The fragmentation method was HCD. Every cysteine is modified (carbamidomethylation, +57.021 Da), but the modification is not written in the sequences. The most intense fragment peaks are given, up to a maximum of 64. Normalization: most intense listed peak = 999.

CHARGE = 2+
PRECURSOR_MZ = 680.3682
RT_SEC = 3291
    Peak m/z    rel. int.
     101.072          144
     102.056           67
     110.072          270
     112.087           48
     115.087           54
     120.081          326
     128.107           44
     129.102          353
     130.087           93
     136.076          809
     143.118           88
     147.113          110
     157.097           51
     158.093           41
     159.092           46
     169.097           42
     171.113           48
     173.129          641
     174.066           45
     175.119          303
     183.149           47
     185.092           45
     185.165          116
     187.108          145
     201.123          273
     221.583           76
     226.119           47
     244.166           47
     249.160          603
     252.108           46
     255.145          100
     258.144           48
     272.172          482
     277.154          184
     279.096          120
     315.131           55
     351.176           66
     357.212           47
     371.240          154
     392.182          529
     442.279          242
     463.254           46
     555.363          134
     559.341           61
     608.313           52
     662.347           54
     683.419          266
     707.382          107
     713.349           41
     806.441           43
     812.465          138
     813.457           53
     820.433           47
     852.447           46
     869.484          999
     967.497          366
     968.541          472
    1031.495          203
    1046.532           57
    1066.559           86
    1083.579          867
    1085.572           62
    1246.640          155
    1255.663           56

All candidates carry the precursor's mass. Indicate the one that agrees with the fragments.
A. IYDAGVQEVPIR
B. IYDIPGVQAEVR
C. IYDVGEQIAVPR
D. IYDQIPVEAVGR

The answer is IYDVGEQIAVPR, option C.

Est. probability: 99%
What each peak is:
101.072  Imm-Q
102.056  Imm-E
112.087  Imm-R-NH3
129.102  int(VG-CO)
136.076  Imm-Y
143.118  int(AV-CO)
157.097  int(VG)
158.093  y1-NH3
171.113  int(AV)
175.119  y1
249.160  a2
255.145  y2-NH3
272.172  y2
277.154  b2
279.096  int(YD)
315.131  int(GEQ)
371.240  y3
392.182  b3
442.279  y4
555.363  y5
683.419  y6
812.465  y7
869.484  y8
1066.559  y10-NH3
1083.579  y10
1246.640  y11